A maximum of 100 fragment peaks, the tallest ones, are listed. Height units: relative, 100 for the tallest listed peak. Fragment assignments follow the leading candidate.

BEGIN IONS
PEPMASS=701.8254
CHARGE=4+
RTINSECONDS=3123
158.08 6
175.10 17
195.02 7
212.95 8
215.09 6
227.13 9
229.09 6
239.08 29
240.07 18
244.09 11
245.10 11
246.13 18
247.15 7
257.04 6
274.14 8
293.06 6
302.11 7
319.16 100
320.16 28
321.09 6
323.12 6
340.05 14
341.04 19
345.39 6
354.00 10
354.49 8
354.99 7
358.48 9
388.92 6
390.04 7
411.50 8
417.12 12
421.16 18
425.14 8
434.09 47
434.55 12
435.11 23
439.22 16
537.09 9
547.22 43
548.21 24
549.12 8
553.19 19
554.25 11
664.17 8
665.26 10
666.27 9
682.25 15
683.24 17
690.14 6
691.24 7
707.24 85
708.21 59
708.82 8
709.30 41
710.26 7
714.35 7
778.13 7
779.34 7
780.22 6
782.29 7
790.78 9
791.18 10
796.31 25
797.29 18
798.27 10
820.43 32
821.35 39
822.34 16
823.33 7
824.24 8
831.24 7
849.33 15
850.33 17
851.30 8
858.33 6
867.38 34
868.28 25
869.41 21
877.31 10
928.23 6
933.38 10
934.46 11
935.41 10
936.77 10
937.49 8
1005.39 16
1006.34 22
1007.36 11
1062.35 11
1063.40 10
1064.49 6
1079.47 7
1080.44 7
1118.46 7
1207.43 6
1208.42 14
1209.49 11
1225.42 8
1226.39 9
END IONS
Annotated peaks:
175.10,y1
319.16,y3
434.09,y4
547.22,y5
274.14,y5++
707.24,y6
820.43,y7
933.38,y8
1225.42,y10
1005.39,y17++
239.08,b2
340.05,b3
439.22,b4
553.19,b5
682.25,b6
796.31,b7
867.38,b8
1079.47,b10
1207.43,b11
158.08,y1-NH3
244.09,y2-H2O
302.11,y3-NH3
417.12,y4-NH3
421.16,b4-H2O
665.26,b6-NH3
779.34,b7-NH3
849.33,b8-H2O
Peptide: HTTVNENAPDQKDEYELLC[+57.0215]LDGSR
Conf.: very high, 99%
Modifications: carbamidomethylation on C19
Elemental formula: C116H182N34O45S
Explained intensity: 42%

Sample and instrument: Digestion protease: trypsin. Fragment ions were generated by HCD. Fragments were measured at unit resolution, so match them within 0.5 m/z.